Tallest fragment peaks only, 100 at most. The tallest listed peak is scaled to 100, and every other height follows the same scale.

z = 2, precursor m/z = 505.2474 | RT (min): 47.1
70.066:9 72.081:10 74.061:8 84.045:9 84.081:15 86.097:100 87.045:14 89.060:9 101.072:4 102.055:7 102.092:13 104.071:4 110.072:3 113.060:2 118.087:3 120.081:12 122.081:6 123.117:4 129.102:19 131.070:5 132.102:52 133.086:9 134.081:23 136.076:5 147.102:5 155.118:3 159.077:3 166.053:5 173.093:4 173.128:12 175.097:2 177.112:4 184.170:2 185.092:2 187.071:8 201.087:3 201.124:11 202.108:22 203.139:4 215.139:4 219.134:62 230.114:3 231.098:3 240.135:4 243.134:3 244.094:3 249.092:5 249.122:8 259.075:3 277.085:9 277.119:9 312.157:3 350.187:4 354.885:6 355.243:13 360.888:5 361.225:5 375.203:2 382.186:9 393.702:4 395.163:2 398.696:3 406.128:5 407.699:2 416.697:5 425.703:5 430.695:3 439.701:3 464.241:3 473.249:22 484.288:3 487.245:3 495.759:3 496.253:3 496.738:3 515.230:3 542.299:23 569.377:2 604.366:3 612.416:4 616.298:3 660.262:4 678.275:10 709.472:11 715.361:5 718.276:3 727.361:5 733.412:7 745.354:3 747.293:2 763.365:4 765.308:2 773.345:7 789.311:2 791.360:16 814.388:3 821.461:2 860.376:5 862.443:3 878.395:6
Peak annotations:
m/z 132.102: y1
m/z 219.134: y2
m/z 604.366: y6
m/z 733.412: y7
m/z 277.085: b2
m/z 406.128: b3
m/z 678.275: b6
m/z 791.360: b7
m/z 878.395: b8
m/z 439.701: b8 2+
m/z 201.124: y2-H2O
m/z 259.075: b2-H2O
m/z 660.262: b6-H2O
m/z 727.361: b7-CH4SO
m/z 773.345: b7-H2O
m/z 860.376: b8-H2O
m/z 430.695: b8-H2O 2+
m/z 249.092: a2
m/z 763.365: a7
m/z 473.249: p-CH4SO 2+
m/z 496.738: p-NH3 2+
m/z 84.045: Imm-E-H2O
m/z 84.081: Imm-K-NH3
m/z 86.097: Imm-L/I
m/z 102.055: Imm-E
Leading candidate: M[Oxidation]EEKGSISL
Conf.: confident
Lower-ranked matches: none close
Formula: C41H72N10O17S
Mass error: +0.5 ppm
Intensity explained: 47%
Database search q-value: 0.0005
Protein: Probable E3 ubiquitin-protein ligase HERC1 (HERC1, Q15751)
Organism: Homo sapiens

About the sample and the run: The specimen is from Homo sapiens. The sample: strain: HMy2.C1R transfected with HLA-B*40:02; material: B lymphoblastoid cells; extract: HLA class I-bound peptides (W6/32 immunoaffinity, acid elution). The peptides went into the measurement without being digested by a protease. Spectra from Q Exactive, fragmentation method HCD.